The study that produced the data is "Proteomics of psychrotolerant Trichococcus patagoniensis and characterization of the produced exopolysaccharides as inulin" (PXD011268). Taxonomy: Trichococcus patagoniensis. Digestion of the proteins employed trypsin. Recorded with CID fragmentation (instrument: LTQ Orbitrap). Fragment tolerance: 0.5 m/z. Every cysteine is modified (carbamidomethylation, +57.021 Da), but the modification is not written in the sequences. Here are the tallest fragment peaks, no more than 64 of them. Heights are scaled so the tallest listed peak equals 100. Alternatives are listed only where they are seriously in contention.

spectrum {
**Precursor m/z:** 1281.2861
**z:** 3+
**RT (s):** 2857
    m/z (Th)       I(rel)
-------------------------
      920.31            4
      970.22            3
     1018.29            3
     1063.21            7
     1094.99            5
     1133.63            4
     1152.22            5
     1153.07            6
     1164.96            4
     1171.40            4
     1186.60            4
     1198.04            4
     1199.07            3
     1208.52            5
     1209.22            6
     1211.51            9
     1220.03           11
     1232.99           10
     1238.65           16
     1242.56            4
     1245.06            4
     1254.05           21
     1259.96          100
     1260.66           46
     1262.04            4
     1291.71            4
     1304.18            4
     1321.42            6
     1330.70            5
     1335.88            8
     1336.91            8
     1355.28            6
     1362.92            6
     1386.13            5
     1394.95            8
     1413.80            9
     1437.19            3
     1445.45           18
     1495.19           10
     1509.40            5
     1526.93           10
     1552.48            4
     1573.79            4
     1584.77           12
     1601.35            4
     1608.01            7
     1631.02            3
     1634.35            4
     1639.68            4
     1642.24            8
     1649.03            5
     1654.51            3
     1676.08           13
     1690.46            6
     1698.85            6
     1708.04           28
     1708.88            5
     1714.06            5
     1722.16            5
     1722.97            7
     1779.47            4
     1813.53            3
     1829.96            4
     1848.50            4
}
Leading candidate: ALTLFEDYTQEQVDHIVHEM[+15.9949]ALAAMEQHM[+15.9949]PLAK
Match confidence: 55%
Could also be: ALTLFEDYTQEQVDHIVHEM[+15.9949]ALAAM[+15.9949]EQHMPLAK 45%
The doubt is over which residue is modified.
Precursor neutral mass: 3840.836 Da
Annotation (top candidate): 1094.99: y19²⁺ | 1208.52: b20²⁺ | 1220.03: y31³⁺ | 1232.99: b32³⁺ | 1242.56: y11 | 1330.70: y23²⁺ | 1394.95: y24²⁺ | 1445.45: y25²⁺ | 1526.93: y26²⁺ | 1573.79: y14 | 1634.35: b28²⁺ | 1708.04: b29²⁺ | 1848.50: b32²⁺